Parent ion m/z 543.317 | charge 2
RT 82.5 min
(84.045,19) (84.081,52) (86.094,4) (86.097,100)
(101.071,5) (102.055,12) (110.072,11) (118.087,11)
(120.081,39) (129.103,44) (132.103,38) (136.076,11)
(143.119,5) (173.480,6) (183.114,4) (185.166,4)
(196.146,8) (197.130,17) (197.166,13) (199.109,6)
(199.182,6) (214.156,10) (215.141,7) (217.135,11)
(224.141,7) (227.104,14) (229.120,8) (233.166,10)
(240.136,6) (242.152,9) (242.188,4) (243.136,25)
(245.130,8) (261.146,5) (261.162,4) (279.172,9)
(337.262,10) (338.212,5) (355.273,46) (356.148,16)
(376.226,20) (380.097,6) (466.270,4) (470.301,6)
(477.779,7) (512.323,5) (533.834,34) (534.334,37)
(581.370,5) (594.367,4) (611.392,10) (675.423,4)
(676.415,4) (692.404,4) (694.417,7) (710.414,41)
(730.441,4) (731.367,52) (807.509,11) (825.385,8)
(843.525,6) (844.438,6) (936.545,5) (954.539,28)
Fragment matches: {"132.103": "y1 +L", "279.172": "y2 +F", "376.226": "y3 +P", "731.367": "y6 +PEE", "242.188": "b2 +KL", "355.273": "b3 +L", "581.370": "b5 +PE", "710.414": "b6 +E", "954.539": "b8 +PF", "261.162": "y2-H2O", "337.262": "b3-H2O", "692.404": "b6-H2O", "199.109": "int(PE-CO)", "217.135": "int(PF-CO)", "227.104": "int(PE)", "245.130": "int(PF)", "356.148": "int(PEE)", "84.045": "E-H2O immonium", "84.081": "K-NH3 immonium", "86.097": "L/I immonium", "102.055": "E immonium", "120.081": "F immonium"}
Candidate sequences:
- KLLPEEPFL [confident]
Formula: C53H84N10O14
Calculated monoisotopic mass: 1084.6168 Da
Bond coverage: 6 of 8
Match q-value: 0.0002
Source protein: Regulator of microtubule dynamics protein 2 (RMDN2, Q96LZ7)
Organism: Homo sapiens
Stretches of unproven order: K1-L2, P4-E5

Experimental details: Sample from Homo sapiens. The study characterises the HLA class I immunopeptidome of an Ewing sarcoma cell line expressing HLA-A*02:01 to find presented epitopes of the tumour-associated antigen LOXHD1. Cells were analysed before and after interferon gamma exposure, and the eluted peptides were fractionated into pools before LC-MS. The sample: run type: fraction series; strain: SK-N-MC expressing HLA-A*02:01; material: cells; health: Ewing sarcoma; treatment: interferon gamma; dose: 100 IU/mL; time: 24 h; extract: HLA class I peptides (bb7.2 immunoprecipitation); fraction: 9. Protease digestion: not performed. Instrument: Orbitrap Fusion, HCD.